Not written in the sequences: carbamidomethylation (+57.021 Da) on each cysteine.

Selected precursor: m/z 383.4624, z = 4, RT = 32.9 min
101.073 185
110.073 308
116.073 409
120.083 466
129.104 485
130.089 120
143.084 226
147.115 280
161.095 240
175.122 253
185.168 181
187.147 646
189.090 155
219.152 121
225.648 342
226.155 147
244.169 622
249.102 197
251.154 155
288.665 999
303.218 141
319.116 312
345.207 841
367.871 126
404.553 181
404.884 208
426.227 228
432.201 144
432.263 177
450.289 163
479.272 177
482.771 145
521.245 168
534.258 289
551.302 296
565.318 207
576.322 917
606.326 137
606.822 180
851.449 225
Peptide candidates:
1. STIQHLGTQDFKR [0.99]
Mods: none
Elemental formula: C66H107N21O21
Calculated mass: 1529.7950 Da
Precursor mass error: +16.6 ppm
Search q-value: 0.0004
Source protein: Peptidyl-tRNA hydrolase (pth, A0A1D2L0H7)
Precursor neutral mass: 1529.820 Da
Fragment matches: imm Q 101.073 | imm H 110.073 | imm F 120.083 | a2 161.095 | y1 175.122 | b2 189.090 | y3^2 225.648 | y2 303.218 | y9^3 367.871 | y7^2 426.227 | y3 450.289 | y8^2 482.771 | y9^2 551.302 | y4 565.318 | y10-18^2 606.326 | y10-17^2 606.822 | y7 851.449

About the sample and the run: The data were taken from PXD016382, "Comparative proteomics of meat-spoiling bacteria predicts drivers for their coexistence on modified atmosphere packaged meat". The sample: material: bacterial cells; medium: meat simulation medium; time: exponential growth phase. The protease used was trypsin. The measurements used Q Exactive HF-X as the mass spectrometer and HCD for fragmentation.